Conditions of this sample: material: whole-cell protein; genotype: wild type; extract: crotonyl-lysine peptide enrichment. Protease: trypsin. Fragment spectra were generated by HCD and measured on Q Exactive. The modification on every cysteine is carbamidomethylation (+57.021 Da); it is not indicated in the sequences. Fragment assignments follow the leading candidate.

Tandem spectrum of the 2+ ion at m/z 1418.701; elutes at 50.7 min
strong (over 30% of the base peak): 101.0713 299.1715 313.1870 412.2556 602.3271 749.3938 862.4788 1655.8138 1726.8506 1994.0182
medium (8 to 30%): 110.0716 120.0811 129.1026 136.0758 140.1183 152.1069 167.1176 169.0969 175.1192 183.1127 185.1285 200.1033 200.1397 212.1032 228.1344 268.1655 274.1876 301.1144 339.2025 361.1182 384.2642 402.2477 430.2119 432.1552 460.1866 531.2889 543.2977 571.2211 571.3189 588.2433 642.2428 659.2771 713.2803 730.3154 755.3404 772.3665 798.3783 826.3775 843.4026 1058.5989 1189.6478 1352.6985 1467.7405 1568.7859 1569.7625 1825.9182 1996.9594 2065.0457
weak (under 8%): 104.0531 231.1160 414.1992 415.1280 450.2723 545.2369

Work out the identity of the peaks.
imm. Q = 101.0713, imm. M = 104.0531, imm. F = 120.0811, imm. Y = 136.0758, b2-H2O = 167.1176, internal AP = 169.0969, y1 = 175.1192, b2 = 185.1285, internal AQ = 200.1033, internal QV-CO = 200.1397, internal QV = 228.1344, internal VM = 231.1160, internal PAV = 268.1655, y2 = 274.1876, internal AQV = 299.1715, internal NDA = 301.1144, b3 = 313.1870, internal APAV = 339.2025, internal MND = 361.1182, a4 = 384.2642, y3 = 402.2477, b4 = 412.2556, internal AQVM = 430.2119, internal MNDA = 432.1552, internal VMND = 460.1866, y4 = 531.2889, b5 = 543.2977, y5 = 602.3271, y6 = 749.3938, b7-NH3 = 755.3404, b7 = 772.3665, b8-NH3 = 826.3775, b8 = 843.4026, y7 = 862.4788, y8 = 1058.5989, y9 = 1189.6478, y10 = 1352.6985, y11 = 1467.7405, y12 = 1568.7859, y13 = 1655.8138, y14 = 1726.8506, y15 = 1825.9182, y17 = 1994.0182, y18 = 2065.0457

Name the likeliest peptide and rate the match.
IAQVMNDAPAVASTDYMK[Crotonyl]LFAEQVR
Reliability: probable, 90%

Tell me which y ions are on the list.
y1, y2, y3, y4, y5, y6, y7, y8, y9, y10, y11, y12, y13, y14, y15, y17 and y18.

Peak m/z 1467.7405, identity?
Peak at m/z 1467.7405, assigned y11: the last 11 residues (DYMKLFAEQVR), charge 1+.

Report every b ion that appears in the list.
b2, b3, b4, b5, b7 and b8.

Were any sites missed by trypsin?
Zero missed sites.